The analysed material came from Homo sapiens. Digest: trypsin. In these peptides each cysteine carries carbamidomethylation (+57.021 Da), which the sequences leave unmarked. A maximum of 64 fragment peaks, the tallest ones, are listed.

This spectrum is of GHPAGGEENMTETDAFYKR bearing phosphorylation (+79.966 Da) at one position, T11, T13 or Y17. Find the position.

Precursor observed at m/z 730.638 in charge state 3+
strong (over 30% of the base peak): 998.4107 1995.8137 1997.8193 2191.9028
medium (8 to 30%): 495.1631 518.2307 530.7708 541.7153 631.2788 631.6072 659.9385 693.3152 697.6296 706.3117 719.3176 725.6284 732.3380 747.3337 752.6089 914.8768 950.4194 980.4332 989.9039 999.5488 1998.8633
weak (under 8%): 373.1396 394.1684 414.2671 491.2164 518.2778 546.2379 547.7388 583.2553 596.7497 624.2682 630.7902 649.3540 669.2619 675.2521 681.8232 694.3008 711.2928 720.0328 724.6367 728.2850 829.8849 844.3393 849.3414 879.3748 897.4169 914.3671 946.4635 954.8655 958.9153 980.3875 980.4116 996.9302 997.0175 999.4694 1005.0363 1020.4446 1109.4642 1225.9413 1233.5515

Ion evidence (y4 at 693.3152 and y6 at 879.3748) fits Y17, not T13. Evidence: y4 at 693.3152, y6 at 879.3748 and y8 at 1109.4642. Fits Y17. Does not fit T11. Y17 is the modified position, so the peptide reads GHPAGGEENMTETDAFY[Phospho]KR.

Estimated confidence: 99%
Matched peaks: 546.2379 [y3], 693.3152 [y4], 879.3748 [y6], 1109.4642 [y8], 914.3671 [y15^2], 1995.8137 [y17], 998.4107 [y17^2], 849.3414 [b9], 980.3875 [b10], 989.9039 [y17-NH3^2], 724.6367 [precursor-H2O^3], 914.8768 [y15^2 iso1]